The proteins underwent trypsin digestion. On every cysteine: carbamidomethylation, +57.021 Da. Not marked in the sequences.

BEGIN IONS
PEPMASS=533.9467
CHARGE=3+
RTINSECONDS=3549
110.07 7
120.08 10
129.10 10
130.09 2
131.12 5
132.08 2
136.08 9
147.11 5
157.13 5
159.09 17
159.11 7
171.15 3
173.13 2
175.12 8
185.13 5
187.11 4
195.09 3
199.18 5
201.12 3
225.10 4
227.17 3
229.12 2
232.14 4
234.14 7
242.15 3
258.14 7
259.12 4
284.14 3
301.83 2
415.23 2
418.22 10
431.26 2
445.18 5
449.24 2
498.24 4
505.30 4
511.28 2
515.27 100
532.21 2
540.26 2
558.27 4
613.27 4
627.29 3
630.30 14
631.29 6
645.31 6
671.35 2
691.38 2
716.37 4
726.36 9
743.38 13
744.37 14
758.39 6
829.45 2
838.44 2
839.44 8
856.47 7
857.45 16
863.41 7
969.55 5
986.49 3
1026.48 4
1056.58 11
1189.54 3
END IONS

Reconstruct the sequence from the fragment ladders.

The precursor at m/z 533.9467 with charge 3+ has a neutral mass of 1598.818 Da.

y ladder, starting at 19.018 for water plus a proton, read from the C-terminus:
y1 175.12: +156.10 = R
y2 232.14: +57.02 = G
y3 418.22: +186.08 = W
y4 515.27: +97.05 = P
y5 630.30: +115.03 = D
y6 743.38: +113.08 = L/I
y7 856.47: +113.09 = L/I
y8 969.55: +113.08 = L/I
y9 1056.58: +87.03 = S
From the end of the y ladder to the whole peptide (MH+): 543.25 = an unresolved gap

In the b series, reading runs from the N-terminus and begins at a proton (1.007):
b2 187.11: +186.10 = a gap, perhaps S + V
b ion 631.29: +444.18 = an unresolved gap
b ion 744.37: +113.08 = L/I
b ion 857.45: +113.08 = L/I

b 187.11 plus y 1056.58 differs from the neutral mass plus two protons by 357.14 = an unresolved gap

These steps get as far as <gap 186.10><gap 357.14>SLLLDPWGR, leaving the gaps open. L stands for leucine or isoleucine, which have the same mass.

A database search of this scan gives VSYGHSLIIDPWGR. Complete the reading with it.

VS accounts for the 186.10 gap (calc. 186.100).
YGH accounts for the 357.14 gap (calc. 357.144).
Total: 1598.821 Da calculated, 1598.818 Da from the precursor.

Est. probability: 99%
Assigned peaks: Imm-Y 136.08, Imm-W 159.09, a2 159.11, int SL-CO 173.13, y1 175.12, b2 187.11, int GH 195.09, int LI-CO 199.18, int SL 201.12, int HS 225.10, int LI 227.17, int ID 229.12, y2 232.14, y4^2 258.14, int PW 284.14, y3 418.22, int SYGH 445.18, y4-NH3 498.24, y4 515.27, b6-H2O 613.27, y5 630.30, b6 631.29, a7 716.37, b7-H2O 726.36, y6 743.38, b7 744.37, b8-H2O 839.44, y7 856.47, b8 857.45, y8 969.55, y9 1056.58